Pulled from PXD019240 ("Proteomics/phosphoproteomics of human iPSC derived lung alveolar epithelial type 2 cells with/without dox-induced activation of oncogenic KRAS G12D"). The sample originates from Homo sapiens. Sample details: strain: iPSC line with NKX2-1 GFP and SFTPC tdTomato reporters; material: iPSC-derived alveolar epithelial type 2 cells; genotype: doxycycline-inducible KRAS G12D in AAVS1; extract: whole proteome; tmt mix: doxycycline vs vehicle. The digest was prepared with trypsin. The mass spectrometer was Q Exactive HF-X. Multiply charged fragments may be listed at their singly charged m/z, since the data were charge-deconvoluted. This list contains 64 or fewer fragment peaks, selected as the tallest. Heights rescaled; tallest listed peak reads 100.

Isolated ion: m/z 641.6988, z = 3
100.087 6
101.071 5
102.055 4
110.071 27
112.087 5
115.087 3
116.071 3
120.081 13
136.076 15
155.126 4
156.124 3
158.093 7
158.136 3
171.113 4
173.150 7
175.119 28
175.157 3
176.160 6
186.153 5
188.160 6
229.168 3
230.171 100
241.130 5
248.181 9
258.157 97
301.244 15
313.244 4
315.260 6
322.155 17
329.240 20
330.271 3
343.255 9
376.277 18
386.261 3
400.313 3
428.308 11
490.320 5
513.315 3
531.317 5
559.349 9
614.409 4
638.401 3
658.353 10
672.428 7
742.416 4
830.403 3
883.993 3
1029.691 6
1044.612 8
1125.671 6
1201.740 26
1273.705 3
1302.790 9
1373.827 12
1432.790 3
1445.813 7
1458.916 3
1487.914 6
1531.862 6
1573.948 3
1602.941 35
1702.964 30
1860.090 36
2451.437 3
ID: (+229.16)-VVMLK(+229.16)GDTALDM(+15.99)R (very strong)
Theoretical neutral mass: 1922.0735 Da
Error: +0.6 ppm
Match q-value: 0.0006
Protein: DNA repair protein RAD50 (RAD50, Q92878)
Species: Homo sapiens
Residues the ladder does not order: G6-D7, L10-D11
Explained peaks:
* 175.119 = y1
* 322.155 = y2
* 329.240 = b1
* 428.308 = b2
* 559.349 = b3
* 672.428 = b4
* 1029.691 = b5
* 1201.740 = b7
* 1302.790 = b8
* 1373.827 = b9
* 158.093 = y1-NH3
* 258.157 = y2-CH4SO
* 658.353 = y6-CH4SO
* 830.403 = y8-CH4SO
* 301.244 = a1
* 400.313 = a2
* 112.087 = Imm-R-NH3
* 230.171 = intact tag